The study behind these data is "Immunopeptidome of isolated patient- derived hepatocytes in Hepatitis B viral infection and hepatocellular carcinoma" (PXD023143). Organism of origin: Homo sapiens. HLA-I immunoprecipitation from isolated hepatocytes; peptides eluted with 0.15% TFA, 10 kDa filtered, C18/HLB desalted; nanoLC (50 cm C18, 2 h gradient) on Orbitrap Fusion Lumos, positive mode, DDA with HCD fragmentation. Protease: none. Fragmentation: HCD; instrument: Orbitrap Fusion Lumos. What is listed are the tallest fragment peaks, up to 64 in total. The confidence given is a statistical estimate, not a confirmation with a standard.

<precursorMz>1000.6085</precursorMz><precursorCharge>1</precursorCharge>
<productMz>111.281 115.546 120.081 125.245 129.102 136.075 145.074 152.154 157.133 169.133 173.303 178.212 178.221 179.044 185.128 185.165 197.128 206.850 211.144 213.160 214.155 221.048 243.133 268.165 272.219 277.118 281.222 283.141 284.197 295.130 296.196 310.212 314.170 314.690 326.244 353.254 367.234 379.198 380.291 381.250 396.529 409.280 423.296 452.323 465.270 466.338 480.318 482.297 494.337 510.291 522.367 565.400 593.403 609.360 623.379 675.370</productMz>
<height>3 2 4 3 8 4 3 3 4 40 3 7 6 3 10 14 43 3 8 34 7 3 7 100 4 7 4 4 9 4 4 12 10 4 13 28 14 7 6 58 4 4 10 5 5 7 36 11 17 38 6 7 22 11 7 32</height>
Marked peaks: 295.130 [y2 +EF], 675.370 [y6], 213.160 [b2 +VL], 326.244 [b3 +L], 423.296 [b4 +P], 522.367 [b5 +V], 593.403 [b6 +A], 277.118 [y2-H2O], 185.165 [a2], 120.081 [F immonium]
Match: VLLPVALEF
Posterior probability: 99%
Molecular formula: C50H81N9O12
Calculated mass: 999.6005 Da
Intensity explained: 20%
Cleavages seen: 6 of 8
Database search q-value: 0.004
Protein's organism: Homo sapiens
Order not fixed by the main ion series: V1-L2, E8-F9